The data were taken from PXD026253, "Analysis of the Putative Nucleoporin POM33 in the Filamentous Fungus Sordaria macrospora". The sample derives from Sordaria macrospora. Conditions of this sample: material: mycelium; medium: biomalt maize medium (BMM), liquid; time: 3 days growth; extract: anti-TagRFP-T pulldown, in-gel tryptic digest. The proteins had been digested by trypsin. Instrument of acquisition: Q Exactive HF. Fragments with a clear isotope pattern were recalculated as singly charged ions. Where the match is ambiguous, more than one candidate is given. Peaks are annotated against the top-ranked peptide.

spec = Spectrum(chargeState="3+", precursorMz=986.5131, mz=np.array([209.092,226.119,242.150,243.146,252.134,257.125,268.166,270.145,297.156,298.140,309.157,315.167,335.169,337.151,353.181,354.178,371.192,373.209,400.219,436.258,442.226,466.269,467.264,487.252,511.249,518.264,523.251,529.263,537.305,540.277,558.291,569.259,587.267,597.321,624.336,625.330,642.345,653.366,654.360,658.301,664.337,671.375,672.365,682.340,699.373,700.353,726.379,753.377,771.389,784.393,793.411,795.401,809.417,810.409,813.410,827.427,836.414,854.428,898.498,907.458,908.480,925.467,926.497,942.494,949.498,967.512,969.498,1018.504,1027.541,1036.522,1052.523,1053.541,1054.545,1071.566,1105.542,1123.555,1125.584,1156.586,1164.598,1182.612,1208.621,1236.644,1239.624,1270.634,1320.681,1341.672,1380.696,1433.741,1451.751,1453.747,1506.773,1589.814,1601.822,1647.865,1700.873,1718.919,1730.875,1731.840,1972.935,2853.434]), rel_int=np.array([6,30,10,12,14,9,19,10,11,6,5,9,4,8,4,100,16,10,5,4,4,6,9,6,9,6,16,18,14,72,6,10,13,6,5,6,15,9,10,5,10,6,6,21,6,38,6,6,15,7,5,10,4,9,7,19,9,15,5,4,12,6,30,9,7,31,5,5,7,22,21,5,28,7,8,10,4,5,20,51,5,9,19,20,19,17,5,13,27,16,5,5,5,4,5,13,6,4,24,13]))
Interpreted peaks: 315.167 (y3 +QPA), 540.277 (y5 +PQ), 653.366 (y6 +L), 1239.624 (y12), 1506.773 (y15 +PVA), 400.219 (b4), 529.263 (b5 +E), 642.345 (b6 +L), 699.373 (b7 +G), 827.427 (b8 +Q), 926.497 (b9 +V), 1054.545 (b10 +Q), 1182.612 (b11 +Q), 1451.751 (b14 +PTA), 1647.865 (b16 +PV), 1718.919 (b17 +A), 297.156 (y3-18), 298.140 (y3-17), 523.251 (y5-17), 511.249 (b5-18), 624.336 (b6-18), 682.340 (b7-17), 809.417 (b8-18), 810.409 (b8-17), 908.480 (b9-18), 1164.598 (b11-18), 1433.741 (b14-18), 671.375 (a7), 898.498 (a9), 252.134 (internal-PTA-18), 268.166 (internal-APV), 270.145 (internal-PTA), 354.178 (internal-QQP), 371.192 (internal-AELG), 436.258 (internal-PVAPA), 466.269 (internal-PTAPV), 467.264 (internal-LPQQ), 537.305 (internal-PTAPVA), 587.267 (internal-PATTSE)
Suggested sequence: LSQAELGQVQQPTAPVAPATTSELPQQPA
Certainty: confident, 99%
Mods: none
Molecular formula: C128H209N35O45
Calculated mass: 2956.5142 Da
Mass error: +1.1 ppm
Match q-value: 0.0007
Source protein: MARVEL domain-containing protein (SMACR_03005, A0A8S8ZMC2)
Position in protein: 168-196
Termini: one end was not made by the enzyme